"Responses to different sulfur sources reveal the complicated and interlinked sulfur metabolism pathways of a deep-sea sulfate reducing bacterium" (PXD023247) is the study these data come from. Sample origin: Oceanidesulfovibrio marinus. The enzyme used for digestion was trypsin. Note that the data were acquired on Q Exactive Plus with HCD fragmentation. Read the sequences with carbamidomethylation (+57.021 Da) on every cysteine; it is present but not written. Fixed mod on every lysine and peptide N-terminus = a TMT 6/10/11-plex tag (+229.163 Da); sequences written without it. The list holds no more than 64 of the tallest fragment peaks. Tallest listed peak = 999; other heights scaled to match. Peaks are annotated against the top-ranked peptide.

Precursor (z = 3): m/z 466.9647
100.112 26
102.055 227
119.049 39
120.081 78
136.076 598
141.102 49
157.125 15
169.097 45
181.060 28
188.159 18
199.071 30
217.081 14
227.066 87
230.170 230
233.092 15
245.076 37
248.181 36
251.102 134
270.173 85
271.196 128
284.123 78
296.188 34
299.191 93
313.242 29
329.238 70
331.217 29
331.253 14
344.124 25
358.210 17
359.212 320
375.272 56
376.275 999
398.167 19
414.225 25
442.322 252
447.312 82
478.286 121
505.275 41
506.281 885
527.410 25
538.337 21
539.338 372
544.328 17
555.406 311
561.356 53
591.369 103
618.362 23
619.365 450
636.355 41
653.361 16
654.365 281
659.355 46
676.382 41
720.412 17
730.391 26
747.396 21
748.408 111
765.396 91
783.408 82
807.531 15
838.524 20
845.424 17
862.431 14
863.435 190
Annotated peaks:
mz,ion
376.28,y1 +K
447.31,y2 +A
561.36,y3 +N
676.38,y4 +D
329.24,b1 +V
442.32,b2 +L
555.41,b3 +I
838.52,b6 +PAD
544.33,y3-NH3
659.36,y4-NH3
730.39,y5-NH3
414.23,y6-NH3++
527.41,a3
284.12,internal PAD
398.17,internal PADN
230.17,intact tag
Best candidate: VLIPADNAK (99%)
Modifications: only the fixed ones
Formula: C58[13C]8H113N13[15N]2O17
Monoisotopic mass: 1397.8648 Da
Precursor error: +5.3 ppm
Cleavages seen: 7 of 8
Protein match: Lon protease (lon, A0ABX6NC79)
Residues: 748-756
Stretches of unproven order: P4-A5